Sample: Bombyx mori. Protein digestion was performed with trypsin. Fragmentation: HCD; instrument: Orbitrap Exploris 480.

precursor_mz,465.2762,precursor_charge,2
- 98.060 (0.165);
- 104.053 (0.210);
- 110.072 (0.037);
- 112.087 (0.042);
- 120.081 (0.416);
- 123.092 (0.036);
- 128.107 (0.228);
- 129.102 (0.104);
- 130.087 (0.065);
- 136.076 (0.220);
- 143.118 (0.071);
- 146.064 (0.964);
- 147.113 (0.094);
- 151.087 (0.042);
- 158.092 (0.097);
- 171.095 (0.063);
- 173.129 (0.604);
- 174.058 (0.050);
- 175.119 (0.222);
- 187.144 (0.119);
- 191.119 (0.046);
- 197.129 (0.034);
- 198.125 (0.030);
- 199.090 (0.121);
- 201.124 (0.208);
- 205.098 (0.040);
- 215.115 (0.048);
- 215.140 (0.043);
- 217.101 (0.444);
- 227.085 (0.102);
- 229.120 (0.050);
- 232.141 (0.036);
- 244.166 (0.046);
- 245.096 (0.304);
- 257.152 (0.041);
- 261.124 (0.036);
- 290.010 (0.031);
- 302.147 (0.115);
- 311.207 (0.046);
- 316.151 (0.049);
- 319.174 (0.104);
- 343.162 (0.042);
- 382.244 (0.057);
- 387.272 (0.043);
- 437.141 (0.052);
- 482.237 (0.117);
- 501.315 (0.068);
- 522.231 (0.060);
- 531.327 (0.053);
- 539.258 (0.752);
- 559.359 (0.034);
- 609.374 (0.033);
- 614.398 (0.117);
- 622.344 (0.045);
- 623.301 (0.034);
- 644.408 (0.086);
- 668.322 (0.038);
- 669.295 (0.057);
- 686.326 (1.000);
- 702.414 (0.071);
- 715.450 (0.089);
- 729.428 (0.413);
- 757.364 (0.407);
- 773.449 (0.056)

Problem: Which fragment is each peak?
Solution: 175.119 y1 +R, 387.272 y3 +IV, 501.315 y4 +N, 614.398 y5 +L, 729.428 y6 +D, 201.124 b2 +SI, 316.151 b3 +D, 158.092 y1-NH3, 173.129 a2, 112.087 immonium R-NH3

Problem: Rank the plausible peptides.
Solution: SIDLNIVR
ID confidence: near certain
Other contenders: none in contention

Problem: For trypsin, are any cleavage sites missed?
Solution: There are none.